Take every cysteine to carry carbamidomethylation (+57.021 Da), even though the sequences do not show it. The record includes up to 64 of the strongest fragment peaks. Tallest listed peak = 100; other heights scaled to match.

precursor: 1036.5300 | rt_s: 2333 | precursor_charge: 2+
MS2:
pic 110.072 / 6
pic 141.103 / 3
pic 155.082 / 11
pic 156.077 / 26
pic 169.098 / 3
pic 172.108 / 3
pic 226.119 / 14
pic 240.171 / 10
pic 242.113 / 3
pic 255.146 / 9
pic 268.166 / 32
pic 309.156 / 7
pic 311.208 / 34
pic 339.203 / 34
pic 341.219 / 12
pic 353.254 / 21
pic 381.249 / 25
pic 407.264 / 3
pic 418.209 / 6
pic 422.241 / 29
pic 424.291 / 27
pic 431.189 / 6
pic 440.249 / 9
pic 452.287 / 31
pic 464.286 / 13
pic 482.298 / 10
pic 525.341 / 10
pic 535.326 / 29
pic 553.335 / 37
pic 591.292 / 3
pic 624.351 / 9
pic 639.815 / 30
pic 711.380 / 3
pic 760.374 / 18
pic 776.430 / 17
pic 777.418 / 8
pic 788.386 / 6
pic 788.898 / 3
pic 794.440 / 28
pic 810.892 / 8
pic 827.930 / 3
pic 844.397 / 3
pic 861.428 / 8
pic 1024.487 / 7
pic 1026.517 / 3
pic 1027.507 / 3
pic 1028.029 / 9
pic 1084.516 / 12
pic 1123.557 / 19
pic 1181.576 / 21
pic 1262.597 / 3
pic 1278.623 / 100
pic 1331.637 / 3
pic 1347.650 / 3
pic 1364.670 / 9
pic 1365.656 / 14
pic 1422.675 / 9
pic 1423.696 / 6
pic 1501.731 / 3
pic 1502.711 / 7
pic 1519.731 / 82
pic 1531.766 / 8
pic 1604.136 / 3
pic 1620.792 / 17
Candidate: APGLITPGSPPPAQQNQYVH [very high]
Mods: none
Formula: C93H142N26O28
Calculated mass: 2071.0487 Da
Bond coverage: 13 of 19
Taxon: Homo sapiens
Measured neutral mass: 2071.045 Da
Order taken from the database: A1-P2, P12-Q17
Assigned peaks:
y1+ +H: 156.077
y2+ +V: 255.146
y3+ +Y: 418.209
y9+: 1084.516
y10+ +P: 1181.576
y10++: 591.292
y11+ +P: 1278.623
y11++: 639.815
y12+ +S: 1365.656
y13+ +G: 1422.675
y14+ +P: 1519.731
y14++: 760.374
y15+ +T: 1620.792
y15++: 810.892
b2+ +AP: 169.098
b3+ +G: 226.119
b4+ +L: 339.203
b5+ +I: 452.287
b6+ +T: 553.335
b9+ +PGS: 794.440
y12-H2O+: 1347.650
y14-H2O+: 1501.731
y14-NH3+: 1502.711
b6-H2O+: 535.326
b9-H2O+: 776.430
a2+: 141.103
a4+: 311.208
a5+: 424.291
a6+: 525.341
precursor-NH3++: 1028.029
internal PG: 155.082
internal PGS: 242.113
internal PGL: 268.166
internal PGLI: 381.249
internal PGLIT: 482.298
Imm-H: 110.072

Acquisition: Organism of origin: Homo sapiens. These are HCD spectra.